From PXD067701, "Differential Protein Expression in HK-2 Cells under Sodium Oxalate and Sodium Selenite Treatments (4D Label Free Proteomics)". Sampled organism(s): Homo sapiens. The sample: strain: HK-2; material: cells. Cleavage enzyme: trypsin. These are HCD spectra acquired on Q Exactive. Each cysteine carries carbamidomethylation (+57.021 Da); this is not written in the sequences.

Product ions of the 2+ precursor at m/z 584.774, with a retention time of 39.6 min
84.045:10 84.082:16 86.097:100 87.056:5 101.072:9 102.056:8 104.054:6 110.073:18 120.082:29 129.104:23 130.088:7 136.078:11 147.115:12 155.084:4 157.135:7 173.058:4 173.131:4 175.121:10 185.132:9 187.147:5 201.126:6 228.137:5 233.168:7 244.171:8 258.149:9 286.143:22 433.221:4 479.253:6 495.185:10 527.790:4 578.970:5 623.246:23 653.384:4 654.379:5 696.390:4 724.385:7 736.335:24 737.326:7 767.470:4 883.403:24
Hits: {"DGLFLQCCR": 0.99}
Modifications: only the fixed ones; Molecular formula: C48H77N15O15S2; Calculated mass: 1167.5165 Da; Backbone bonds with an ion: 6 of 8; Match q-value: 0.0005; Protein match: Isocitrate dehydrogenase [NAD] subunit gamma, mitochondrial (IDH3G, P51553); Peptide ends: one end was not made by the enzyme; Stretches of unproven order: D1-G2
Peak assignments: imm Q-NH3 (84.05), imm L/I (86.10), imm Q (101.07), imm F (120.08), b2 (173.06), y1 (175.12), a3 (258.15), b3 (286.14), b4 (433.22), y3 (495.19), y4 (623.25), y5 (736.34), y6 (883.40)